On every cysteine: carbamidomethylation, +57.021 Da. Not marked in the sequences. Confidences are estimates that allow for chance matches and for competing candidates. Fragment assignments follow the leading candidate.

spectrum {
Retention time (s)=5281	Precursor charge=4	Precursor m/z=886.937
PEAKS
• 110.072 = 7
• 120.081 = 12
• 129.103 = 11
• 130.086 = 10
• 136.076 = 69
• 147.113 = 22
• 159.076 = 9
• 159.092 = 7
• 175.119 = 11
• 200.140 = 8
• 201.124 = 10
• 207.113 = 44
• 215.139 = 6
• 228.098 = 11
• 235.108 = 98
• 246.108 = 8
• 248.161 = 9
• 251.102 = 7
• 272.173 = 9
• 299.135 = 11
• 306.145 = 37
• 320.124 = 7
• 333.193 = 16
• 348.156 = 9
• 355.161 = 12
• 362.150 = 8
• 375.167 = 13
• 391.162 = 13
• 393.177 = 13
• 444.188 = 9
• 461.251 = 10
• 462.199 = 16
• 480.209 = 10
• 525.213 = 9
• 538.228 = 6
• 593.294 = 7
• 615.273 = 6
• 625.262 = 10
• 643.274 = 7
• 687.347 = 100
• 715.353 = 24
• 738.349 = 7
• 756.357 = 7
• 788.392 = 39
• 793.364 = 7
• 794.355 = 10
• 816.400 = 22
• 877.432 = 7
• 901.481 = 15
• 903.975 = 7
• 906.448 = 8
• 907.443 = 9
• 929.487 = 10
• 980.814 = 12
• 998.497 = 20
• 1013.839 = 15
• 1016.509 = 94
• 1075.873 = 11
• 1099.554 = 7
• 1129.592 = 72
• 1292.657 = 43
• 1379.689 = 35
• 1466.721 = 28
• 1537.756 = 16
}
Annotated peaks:
- y1, 175.119
- y5, 715.353
- y6, 816.400
- y7, 929.487
- y8, 1016.509
- y9, 1129.592
- y10, 1292.657
- y11, 1379.689
- y12, 1466.721
- y13, 1537.756
- y8-18, 998.497
- y15-18^2, 877.432
- ASS-18 internal, 228.098
- ASS internal, 246.108
- YAA internal, 306.145
- PEQ internal, 355.161
- YAAS internal, 393.177
- EQW internal, 444.188
- imm. Y, 136.076
- imm. W, 159.092
Proposed sequence: [Acetyl]-TQGVEMTTPSKQSNNKYAASSYLSLTPEQWR, high
Calculated mass: 3543.6940 Da
Share of listed intensity explained: 45%
Backbone bonds with an ion: 10 of 30
Protein match: Immunoglobulin lambda-like polypeptide 1 (IGLL1, P15814)
Measured neutral mass: 3543.719 Da
Stretches of unproven order: T1-A18, P27-W30

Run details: Sample origin: Homo sapiens. Conditions of this sample: material: saliva; clinical group: healthy; fraction: 6. Fragmentation mode: HCD.